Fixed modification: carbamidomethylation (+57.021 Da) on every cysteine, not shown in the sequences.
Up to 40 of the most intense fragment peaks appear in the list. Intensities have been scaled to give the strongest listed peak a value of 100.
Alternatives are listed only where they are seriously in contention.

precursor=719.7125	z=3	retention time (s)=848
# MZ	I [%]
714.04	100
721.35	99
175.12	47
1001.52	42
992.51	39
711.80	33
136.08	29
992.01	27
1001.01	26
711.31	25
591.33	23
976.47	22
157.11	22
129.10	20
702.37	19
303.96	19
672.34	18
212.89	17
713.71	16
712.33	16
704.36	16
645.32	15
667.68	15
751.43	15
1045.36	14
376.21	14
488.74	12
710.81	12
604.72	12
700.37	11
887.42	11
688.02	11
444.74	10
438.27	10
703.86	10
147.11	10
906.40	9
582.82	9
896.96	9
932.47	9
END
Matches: {"RHAPSGNQQPPVHPPRPER": "90%"}
Mods: none; Formula: C92H145N35O26; Theoretical neutral mass: 2156.1100 Da; Bonds covered: 7 of 18; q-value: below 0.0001; Protein match: Uncharacterized protein CXorf49 (CXorf49, A8MYA2); Protein positions: 456-474; Order taken from the database: P4-Q9, P10-V12, P14-E18
Peak labels:
y1-H2O	157.11
y1	175.12
y6²⁺	376.21
y7²⁺	444.74
b9²⁺	488.74
y10-NH3²⁺	582.82
y10²⁺	591.33
y18³⁺	667.68
b13²⁺	703.86
b13²⁺ iso1	704.36
precursor-H2O³⁺	713.71
precursor-NH3³⁺	714.04
y6	751.43
y16²⁺	896.96
y17²⁺	932.47
b9	976.47
b18²⁺	992.01
y18-NH3²⁺	992.51
y18²⁺	1001.01
y18²⁺ iso1	1001.52

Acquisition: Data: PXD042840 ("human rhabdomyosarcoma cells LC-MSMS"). Derived from Homo sapiens. The study asks how the traditional medicine Pien Tze Huang (PZH) inhibits enterovirus A71 replication. Human rhabdomyosarcoma (RD) cells infected with EV-A71 were treated with PZH or PBS for 24 h, and whole-cell proteomes were compared by label-free quantitative proteomics. Conditions of this sample: strain: RD cell line; EV-A71 strain H; material: cells; medium: DMEM with 2% FBS; treatment: EV-A71 infection + Pien Tze Huang; dose: 20 µg/mL Pien Tze Huang; MOI 0.01; time: 24 h. Digestion enzyme: trypsin. Note that the data were acquired on Q Exactive HF with HCD fragmentation.